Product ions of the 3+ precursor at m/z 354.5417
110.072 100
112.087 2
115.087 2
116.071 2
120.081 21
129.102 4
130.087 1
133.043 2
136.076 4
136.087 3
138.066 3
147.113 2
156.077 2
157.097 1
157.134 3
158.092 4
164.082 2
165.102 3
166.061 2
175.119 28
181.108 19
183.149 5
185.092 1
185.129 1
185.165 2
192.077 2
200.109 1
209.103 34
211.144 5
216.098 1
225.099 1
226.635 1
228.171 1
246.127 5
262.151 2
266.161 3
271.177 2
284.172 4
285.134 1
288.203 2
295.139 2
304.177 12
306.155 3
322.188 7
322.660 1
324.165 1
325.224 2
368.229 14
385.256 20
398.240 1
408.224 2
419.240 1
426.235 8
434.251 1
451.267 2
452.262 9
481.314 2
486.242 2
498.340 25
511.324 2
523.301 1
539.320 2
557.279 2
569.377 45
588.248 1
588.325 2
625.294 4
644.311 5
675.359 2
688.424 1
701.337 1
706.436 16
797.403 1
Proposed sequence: LPSQLAPAHK
Confidence: confident, 99%
Other possibilities: n/a
PTMs: none | Precursor error: +0.3 ppm | Intensity explained: 32% | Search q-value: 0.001
Fragment matches: 110.072 [H immonium], 129.102 [y1-H2O], 130.087 [y1-NH3], 147.113 [y1], 183.149 [a2], 211.144 [b2], 226.635 [y4++], 262.151 [y5++], 266.161 [y2-H2O], 284.172 [y2], 306.155 [internal-PAH], 398.240 [a4], 408.224 [b4-H2O], 426.235 [b4], 434.251 [y4-H2O], 452.262 [y4], 511.324 [a5], 523.301 [y5], 539.320 [b5]

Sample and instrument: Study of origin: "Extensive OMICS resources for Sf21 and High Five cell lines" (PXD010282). Organisms in this study: Spodoptera frugiperda and Trichoplusia ni. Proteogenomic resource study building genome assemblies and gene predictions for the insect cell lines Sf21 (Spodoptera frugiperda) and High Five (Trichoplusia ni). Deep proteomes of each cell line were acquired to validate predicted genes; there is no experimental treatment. Experimental condition: strain: Sf21; material: cells; extract: tryptic peptides, high pH reversed-phase prefractionated; method: MaxQuant Andromeda peak list, HCD FTMS. Digestion was done with trypsin. Note that fragments of known charge are reported as if singly charged.